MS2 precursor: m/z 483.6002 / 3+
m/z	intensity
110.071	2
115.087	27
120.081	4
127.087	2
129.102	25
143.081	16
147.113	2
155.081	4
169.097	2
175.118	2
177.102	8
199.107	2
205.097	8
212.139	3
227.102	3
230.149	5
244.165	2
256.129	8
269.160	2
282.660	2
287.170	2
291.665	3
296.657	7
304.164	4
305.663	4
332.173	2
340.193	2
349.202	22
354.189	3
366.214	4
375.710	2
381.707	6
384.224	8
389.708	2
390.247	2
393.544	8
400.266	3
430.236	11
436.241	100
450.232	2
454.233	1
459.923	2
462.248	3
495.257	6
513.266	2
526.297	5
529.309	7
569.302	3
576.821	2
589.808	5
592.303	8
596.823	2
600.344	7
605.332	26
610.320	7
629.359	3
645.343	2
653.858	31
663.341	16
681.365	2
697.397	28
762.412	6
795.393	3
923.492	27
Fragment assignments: 147.113 y1 | 244.165 y2 | 400.266 y3 | 529.309 y4 | 600.344 y5 | 697.397 y6 | 349.202 y6++ | 923.492 y8 | 462.248 y8++ | 576.821 y10++ | 605.332 y11++ | 653.858 y12++ | 436.241 y12+++ | 459.923 y13+++ | 143.081 b2 | 526.297 b6 | 129.102 y1-H2O | 340.193 y6-H2O++ | 596.823 y11-NH3++ | 645.343 y12-NH3++ | 115.087 a2 | 212.139 a3 | 127.087 int(PG-CO) | 155.081 int(PG) | 169.097 int(AP) | 199.107 int(PE-CO) | 227.102 int(PE) | 230.149 int(TK) | 256.129 int(PGT) | 269.160 int(GTK-H2O) | 287.170 int(GTK) | 384.224 int(PGTK) | 610.320 int(PGTKPE)
Rank 1: AAPGTKPEPAERPK
Confidence in the match: secure, 99%
Modifications: none
Chemical formula: C63H105N19O20
Theoretical neutral mass: 1447.7783 Da
Matched intensity: 74%
Bonds covered: 11 of 13
Organism: Marchantia polymorpha
Precursor neutral mass: 1447.779 Da
Stretches of unproven order: T5-K6, P7-E8

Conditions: organism=Marchantia polymorpha. Experimental condition: run type: fraction series; material: thallus with rhizoids; pooled conditions: Tak-1, Tak-2, Mpfer-1, Mpmri-1; extract: strong cation exchange fractionation; fraction: SCX fraction 8. enzyme=trypsin. Precursors were fragmented using HCD; instrument: Q Exactive Plus.